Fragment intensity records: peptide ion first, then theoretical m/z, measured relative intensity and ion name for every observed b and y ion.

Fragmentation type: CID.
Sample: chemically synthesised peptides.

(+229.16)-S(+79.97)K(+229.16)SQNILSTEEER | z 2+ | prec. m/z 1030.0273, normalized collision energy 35
304.16(10) = y2,
375.67(4) = y6^2+,
397.17(17) = b1,
432.21(5) = y7^2+,
433.20(40) = y3,
488.75(10) = y8^2+,
545.77(4) = y9^2+,
562.25(17) = y4,
609.80(3) = y10^2+,
653.32(5) = y11^2+,
655.37(5) = b7^2+,
663.29(38) = y5,
749.41(1) = b9^2+,
750.33(100) = y6,
754.43(7) = b2,
813.93(7) = b10^2+,
831.95(58) = y12^2+,
841.46(67) = b3,
863.41(66) = y7,
878.45(9) = b11^2+,
942.97(39) = b12^2+,
969.52(17) = b4,
976.49(51) = y8,
1083.56(17) = b5,
1090.54(41) = y9,
1196.64(28) = b6,
1218.60(26) = y10,
1305.63(37) = y11,
1309.73(30) = b7,
1497.81(4) = b9,
1626.85(11) = b10,
1662.89(36) = y12,
1755.89(23) = b11,
1884.94(29) = b12

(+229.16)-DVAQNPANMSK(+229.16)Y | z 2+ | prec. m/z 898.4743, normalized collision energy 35
345.20(22) = b1,
444.27(17) = b2,
515.30(18) = b3,
539.34(7) = y2,
626.37(17) = y3,
643.36(32) = b4,
757.41(78) = y4,
807.94(48) = b11^2+,
854.46(6) = b6,
871.45(15) = y5,
925.49(8) = b7,
942.49(6) = y6,
1039.54(100) = y7,
1153.59(35) = y8,
1170.58(10) = b9,
1257.61(5) = b10,
1281.65(12) = y9,
1352.68(19) = y10,
1451.75(9) = y11

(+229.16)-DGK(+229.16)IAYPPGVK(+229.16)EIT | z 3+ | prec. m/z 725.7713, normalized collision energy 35
345.20(7) = b1,
380.24(8) = b3^2+,
436.78(20) = b4^2+,
472.30(59) = b5^2+,
486.80(13) = y7^2+,
535.33(75) = y8^2+,
553.83(100) = b6^2+,
602.36(19) = b7^2+,
616.86(3) = y9^2+,
679.40(6) = b9^2+,
719.45(2) = y4,
759.48(2) = b3,
818.52(3) = y5,
872.56(5) = b4,
875.54(10) = y6,
887.55(1) = y12^2+,
916.06(12) = y13^2+,
943.60(16) = b5,
972.08(2) = b12^2+,
972.59(38) = y7,
1069.65(65) = y8,
1106.66(41) = b6,
1232.71(8) = y9,
1303.75(3) = y10

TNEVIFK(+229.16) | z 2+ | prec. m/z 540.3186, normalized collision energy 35
216.10(8) = b2,
345.14(12) = b3,
376.28(32) = y1,
432.77(5) = y5^2+,
444.21(44) = b4,
489.79(2) = y6^2+,
523.34(100) = y2,
557.29(47) = b5,
636.43(70) = y3,
704.36(16) = b6,
735.50(13) = y4,
864.54(7) = y5

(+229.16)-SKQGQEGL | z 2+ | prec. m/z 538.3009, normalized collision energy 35
189.12(2) = y2,
315.69(3) = b4^2+,
318.17(12) = y3,
379.72(11) = b5^2+,
444.24(100) = b6^2+,
445.30(56) = b2,
446.22(18) = y4,
472.75(45) = b7^2+,
503.25(13) = y5,
573.36(20) = b3,
630.38(8) = b4,
631.30(33) = y6,
758.44(50) = b5,
759.40(20) = y7,
887.48(4) = b6

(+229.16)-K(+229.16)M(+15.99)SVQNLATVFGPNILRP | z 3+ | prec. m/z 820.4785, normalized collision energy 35
272.17(2) = y2,
411.25(2) = b3^2+,
460.79(4) = b4^2+,
524.81(9) = b5^2+,
581.84(41) = b6^2+,
587.43(4) = b1,
592.84(11) = y11^2+,
612.38(2) = y5,
638.38(59) = b7^2+,
673.90(74) = b8^2+,
706.41(4) = y13^2+,
709.44(33) = y6,
724.42(48) = b9^2+,
734.46(9) = b2,
766.46(87) = y7,
770.44(9) = y14^2+,
773.96(41) = b10^2+,
847.49(30) = b11^2+,
876.00(20) = b12^2+,
913.53(100) = y8,
920.56(4) = b4,
981.55(4) = b14^2+,
1012.59(24) = y9,
1038.09(7) = b15^2+,
1094.63(4) = b16^2+,
1113.64(52) = y10,
1172.68(2) = b17^2+,
1184.68(35) = y11,
1297.76(7) = y12,
1411.81(7) = y13,
1539.86(2) = y14

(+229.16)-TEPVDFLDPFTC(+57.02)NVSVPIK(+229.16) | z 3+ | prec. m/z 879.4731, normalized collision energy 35
376.28(7) = y1,
460.26(3) = b2,
586.41(100) = y3,
656.38(3) = b4,
685.48(7) = y4,
745.92(7) = y11^2+,
771.41(4) = b5,
772.51(26) = y5,
803.43(1) = y12^2+,
859.97(1) = y13^2+,
918.48(3) = b6,
933.51(36) = y14^2+,
985.62(1) = y7,
1031.56(10) = b7,
1145.66(1) = y8,
1146.59(21) = b8,
1390.71(1) = b10,
1491.76(1) = b11

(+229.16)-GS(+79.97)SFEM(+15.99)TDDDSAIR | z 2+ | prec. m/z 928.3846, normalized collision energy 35
287.19(5) = b1,
288.20(2) = y2,
359.24(9) = y3,
396.18(4) = y7^2+,
446.27(100) = y4,
446.70(30) = y8^2+,
454.19(16) = b2,
520.22(29) = y9^2+,
541.22(2) = b3,
561.30(83) = y5,
584.74(15) = y10^2+,
658.28(12) = y11^2+,
676.33(79) = y6,
688.29(18) = b4,
701.79(1) = y12^2+,
791.35(6) = y7,
817.33(61) = b5,
892.40(44) = y8,
964.37(10) = b6,
1039.44(29) = y9,
1168.48(21) = y10,
1180.44(44) = b8,
1295.47(48) = b9,
1315.55(11) = y11,
1402.58(58) = y12,
1410.50(55) = b10,
1497.53(2) = b11,
1569.58(4) = y13,
1681.65(17) = b13

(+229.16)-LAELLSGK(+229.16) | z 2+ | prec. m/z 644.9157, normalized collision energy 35
343.25(78) = b1,
376.28(18) = y1,
433.30(83) = y2,
473.79(15) = y7^2+,
543.33(51) = b3,
633.41(77) = y4,
656.42(24) = b4,
746.50(29) = y5,
856.53(54) = b6,
913.56(8) = b7,
946.58(100) = y7

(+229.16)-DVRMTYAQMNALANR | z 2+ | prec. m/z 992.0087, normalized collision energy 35
720.35(1) = b10^2+,
755.87(2) = b11^2+,
770.38(2) = y13^2+,
789.40(1) = y7,
812.41(6) = b12^2+,
819.91(100) = y14^2+,
847.93(2) = b13^2+,
904.95(2) = b14^2+,
917.46(1) = y8,
1151.56(2) = y10,
1252.61(2) = y11,
1383.65(2) = y12,
1808.90(1) = b14

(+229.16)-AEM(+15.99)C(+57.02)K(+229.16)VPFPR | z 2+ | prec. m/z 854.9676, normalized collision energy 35
272.17(2) = y2,
301.21(12) = b1,
419.24(5) = y3,
430.25(30) = b2,
486.81(2) = y6^2+,
516.29(100) = y4,
547.79(4) = b5^2+,
566.83(10) = y7^2+,
577.29(2) = b3,
597.32(7) = b6^2+,
615.36(22) = y5,
640.35(26) = y8^2+,
704.87(11) = y9^2+,
719.39(25) = b8^2+,
737.32(11) = b4,
767.91(10) = b9^2+,
972.62(11) = y6,
1094.57(18) = b5,
1132.65(8) = y7,
1193.64(35) = b6,
1279.69(13) = y8,
1408.73(3) = y9,
1437.76(5) = b8

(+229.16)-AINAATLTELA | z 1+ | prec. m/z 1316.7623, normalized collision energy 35
414.29(30) = b2,
528.33(60) = b3,
599.37(90) = b4,
670.41(100) = b5,
771.46(95) = b6,
884.54(90) = b7,
985.59(50) = b8,
1114.63(90) = b9,
1227.71(35) = b10

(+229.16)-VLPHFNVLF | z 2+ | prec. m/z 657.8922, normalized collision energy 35
329.24(1) = b1,
338.72(5) = b4^2+,
412.26(6) = b5^2+,
442.32(5) = b2,
469.28(44) = b6^2+,
492.28(3) = y4,
493.78(2) = y8^2+,
518.81(100) = b7^2+,
539.38(2) = b3,
575.35(41) = b8^2+,
639.35(2) = y5,
676.43(7) = b4,
823.50(4) = b5,
873.46(2) = y7